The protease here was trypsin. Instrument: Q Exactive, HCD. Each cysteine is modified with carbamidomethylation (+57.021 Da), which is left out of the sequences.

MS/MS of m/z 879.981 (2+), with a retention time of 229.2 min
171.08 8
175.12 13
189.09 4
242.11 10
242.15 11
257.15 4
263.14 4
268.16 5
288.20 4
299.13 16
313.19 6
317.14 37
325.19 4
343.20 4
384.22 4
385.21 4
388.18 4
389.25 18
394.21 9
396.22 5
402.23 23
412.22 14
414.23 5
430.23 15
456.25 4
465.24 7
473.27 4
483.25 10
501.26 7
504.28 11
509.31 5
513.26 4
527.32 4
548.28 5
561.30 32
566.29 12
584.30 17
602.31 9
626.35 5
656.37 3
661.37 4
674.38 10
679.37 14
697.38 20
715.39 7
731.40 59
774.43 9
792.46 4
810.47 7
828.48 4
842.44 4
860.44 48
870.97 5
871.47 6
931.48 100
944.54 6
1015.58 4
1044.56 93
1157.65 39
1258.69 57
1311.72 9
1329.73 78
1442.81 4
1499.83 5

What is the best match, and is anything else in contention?
STAGIATLLAEGLGDTIR
Reliability: 0.99
Other possibilities: n/a

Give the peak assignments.
175.12 y1; 288.20 y2; 389.25 y3; 504.28 y4; 561.30 y5; 674.38 y6; 731.40 y7; 860.44 y8; 931.48 y9; 1044.56 y10; 1157.65 y11; 1258.69 y12; 1329.73 y13; 1442.81 y14; 1499.83 y15; 189.09 b2; 317.14 b4; 430.23 b5; 501.26 b6; 602.31 b7; 715.39 b8; 828.48 b9; 656.37 y6-18; 842.44 y8-18; 1311.72 y13-18; 171.08 b2-18; 242.11 b3-18; 299.13 b4-18; 412.22 b5-18; 483.25 b6-18; 584.30 b7-18; 697.38 b8-18; 810.47 b9-18; 402.23 a5; 473.27 a6; 870.97 precursor-18^2; 871.47 precursor-17^2; 242.15 int(AGI); 313.19 int(AGIA)

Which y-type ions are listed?
y1, y2, y3, y4, y5, y6, y7, y8, y9, y10, y11, y12, y13, y14 and y15.

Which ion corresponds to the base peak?
That peak, m/z 931.48, is y9: the last 9 residues (AEGLGDTIR), charge 1+.

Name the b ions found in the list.
b2, b4, b5, b6, b7, b8 and b9.

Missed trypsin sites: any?
Missed cleavages: none.